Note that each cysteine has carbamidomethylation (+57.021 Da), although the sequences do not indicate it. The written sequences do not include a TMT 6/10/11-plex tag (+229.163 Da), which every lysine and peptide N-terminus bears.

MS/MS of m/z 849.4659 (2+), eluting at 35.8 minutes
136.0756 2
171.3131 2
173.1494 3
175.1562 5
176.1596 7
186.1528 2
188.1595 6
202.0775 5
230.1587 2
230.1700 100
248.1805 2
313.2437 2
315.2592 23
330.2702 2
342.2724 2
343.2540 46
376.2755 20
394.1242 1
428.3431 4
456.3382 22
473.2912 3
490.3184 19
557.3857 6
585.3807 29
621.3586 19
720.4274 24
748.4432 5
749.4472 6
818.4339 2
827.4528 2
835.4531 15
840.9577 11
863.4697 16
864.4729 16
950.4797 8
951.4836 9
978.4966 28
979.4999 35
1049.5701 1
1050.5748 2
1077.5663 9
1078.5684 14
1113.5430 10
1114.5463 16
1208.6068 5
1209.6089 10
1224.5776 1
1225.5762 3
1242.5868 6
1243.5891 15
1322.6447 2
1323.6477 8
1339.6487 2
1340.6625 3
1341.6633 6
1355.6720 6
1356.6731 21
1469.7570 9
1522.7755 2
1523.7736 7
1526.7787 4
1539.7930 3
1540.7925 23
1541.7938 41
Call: LLEYDDVMNK (prob. 0.99)
PTMs: only the fixed ones
Theoretical neutral mass: 1696.9112 Da
Error: +3.6 ppm
Intensity explained: 62%
Backbone bonds with an ion: 9 of 9
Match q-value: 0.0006
Measured neutral mass: 1696.917 Da
Order not fixed by the main ion series: none
Identified fragments:
ion	m/z
cleaved tag	230.1700
b_1	343.2540
b_3	585.3807
b_6	978.4966
y_4	720.4274
a_1	315.2592
b_2	456.3382
y_1	376.2755
y_2	490.3184
y_3	621.3586
b_5 isotope	864.4729
b_5	863.4697
y_5	835.4531
y_7	1113.5430
b_7	1077.5663
y_6 isotope	951.4836
y_6	950.4797
y_9	1355.6720
a_3	557.3857
y_8	1242.5868
b_4	748.4432
b_8	1208.6068
a_2	428.3431
y_2-NH3	473.2912
b_9	1322.6447
y_5-NH3	818.4339
immonium Y	136.0756
y_8-H2O	1224.5776
internal YDD	394.1242
a_7	1049.5701

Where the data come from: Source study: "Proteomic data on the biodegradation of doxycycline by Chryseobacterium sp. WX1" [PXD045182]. Sample organism: Chryseobacterium sp. P567. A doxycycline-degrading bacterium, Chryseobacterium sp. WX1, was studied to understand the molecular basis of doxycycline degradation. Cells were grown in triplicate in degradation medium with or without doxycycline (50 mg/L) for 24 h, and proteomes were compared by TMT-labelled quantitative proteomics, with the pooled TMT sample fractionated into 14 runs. The sample: strain: WX1; material: cells; time: 24 h; medium: doxycycline degradation medium. Proteins were cut into peptides with trypsin. Peptides were fragmented with HCD and the spectra were recorded on Orbitrap Exploris 480.